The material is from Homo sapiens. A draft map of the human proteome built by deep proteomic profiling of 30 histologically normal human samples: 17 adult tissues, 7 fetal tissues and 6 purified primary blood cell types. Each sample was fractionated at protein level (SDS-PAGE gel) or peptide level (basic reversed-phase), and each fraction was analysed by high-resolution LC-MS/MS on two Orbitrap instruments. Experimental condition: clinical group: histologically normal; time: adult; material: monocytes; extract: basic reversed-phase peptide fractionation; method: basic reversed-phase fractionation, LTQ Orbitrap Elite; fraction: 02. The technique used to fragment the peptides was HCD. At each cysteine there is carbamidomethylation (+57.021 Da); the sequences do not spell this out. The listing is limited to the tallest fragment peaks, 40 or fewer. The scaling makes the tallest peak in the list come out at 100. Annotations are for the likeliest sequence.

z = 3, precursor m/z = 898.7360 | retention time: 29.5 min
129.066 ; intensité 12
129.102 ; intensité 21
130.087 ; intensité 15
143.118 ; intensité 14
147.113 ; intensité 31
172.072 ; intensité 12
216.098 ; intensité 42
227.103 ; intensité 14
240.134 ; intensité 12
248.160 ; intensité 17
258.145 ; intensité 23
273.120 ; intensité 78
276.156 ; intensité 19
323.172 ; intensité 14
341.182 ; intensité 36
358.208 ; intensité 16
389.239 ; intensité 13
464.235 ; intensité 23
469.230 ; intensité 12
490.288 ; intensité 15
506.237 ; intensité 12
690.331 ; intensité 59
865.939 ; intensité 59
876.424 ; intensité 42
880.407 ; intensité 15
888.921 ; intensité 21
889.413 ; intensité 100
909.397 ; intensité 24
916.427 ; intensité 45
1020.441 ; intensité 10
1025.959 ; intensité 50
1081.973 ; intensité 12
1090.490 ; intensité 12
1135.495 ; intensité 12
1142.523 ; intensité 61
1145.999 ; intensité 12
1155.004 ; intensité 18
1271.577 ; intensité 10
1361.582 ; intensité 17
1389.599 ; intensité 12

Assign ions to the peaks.
| m/z | ion |
|---|---|
| 147.113 | y1 +K |
| 248.160 | y2 +T |
| 464.235 | y4 +SE |
| 690.331 | y6 +PE |
| 916.427 | y8 +PE |
| 1142.523 | y10 +PE |
| 1271.577 | y11 +E |
| 1025.959 | y18++ |
| 1090.490 | y19++ +E |
| 1155.004 | y20++ +E |
| 216.098 | b2 +TN |
| 273.120 | b3 +G |
| 129.102 | y1-H2O |
| 130.087 | y1-NH3 |
| 1081.973 | y19-NH3++ |
| 1145.999 | y20-H2O++ |
| 172.072 | internal NG |
| 227.103 | internal EP |
| 469.230 | internal IEEP |

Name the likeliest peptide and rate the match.
TNGIEEPLEESSHEPEPEPESETK, probability 99%

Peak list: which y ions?
y1, y2, y4, y6, y8, y10, y11, y18, y19 and y20.